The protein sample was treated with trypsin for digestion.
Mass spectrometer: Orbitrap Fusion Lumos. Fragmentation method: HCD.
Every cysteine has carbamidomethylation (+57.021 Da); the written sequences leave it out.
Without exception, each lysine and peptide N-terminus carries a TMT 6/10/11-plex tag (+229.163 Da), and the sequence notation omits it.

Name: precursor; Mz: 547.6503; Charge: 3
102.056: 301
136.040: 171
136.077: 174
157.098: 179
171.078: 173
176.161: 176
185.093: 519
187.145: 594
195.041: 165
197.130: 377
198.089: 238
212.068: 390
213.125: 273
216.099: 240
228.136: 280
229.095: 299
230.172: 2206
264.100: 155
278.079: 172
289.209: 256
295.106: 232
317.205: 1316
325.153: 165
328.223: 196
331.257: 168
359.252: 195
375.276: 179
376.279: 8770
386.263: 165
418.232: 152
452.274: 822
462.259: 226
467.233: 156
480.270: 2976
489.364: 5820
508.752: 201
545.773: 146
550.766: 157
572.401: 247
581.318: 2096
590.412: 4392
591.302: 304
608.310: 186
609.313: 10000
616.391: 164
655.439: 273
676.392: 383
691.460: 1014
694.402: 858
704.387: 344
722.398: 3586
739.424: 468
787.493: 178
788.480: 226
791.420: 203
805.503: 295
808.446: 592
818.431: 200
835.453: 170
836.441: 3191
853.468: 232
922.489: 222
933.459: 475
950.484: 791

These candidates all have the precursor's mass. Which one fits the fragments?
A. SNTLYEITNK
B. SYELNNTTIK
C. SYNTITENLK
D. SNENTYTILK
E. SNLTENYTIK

It's B: SYELNNTTIK. b and y ions matched: 3 for A, 11 for B, 5 for C, 3 for D and 4 for E.

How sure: 99%
Fragment assignments: 102.056 is imm(E) | 136.077 is imm(Y) | 198.089 is int NT-H2O | 216.099 is int NT | 228.136 is int LN | 229.095 is int NN | 230.172 is whole tag | 289.209 is a1 | 317.205 is b1 | 359.252 is y1-NH3 | 376.279 is y1 | 452.274 is a2 | 462.259 is b2-H2O | 480.270 is b2 | 489.364 is y2 | 572.401 is y3-H2O | 581.318 is a3 | 590.412 is y3 | 591.302 is b3-H2O | 609.313 is b3 | 691.460 is y4 | 694.402 is a4 | 704.387 is b4-H2O | 722.398 is b4 | 787.493 is y5-H2O | 788.480 is y5-NH3 | 805.503 is y5 | 808.446 is a5 | 818.431 is b5-H2O | 836.441 is b5 | 922.489 is a6 | 933.459 is b6-NH3 | 950.484 is b6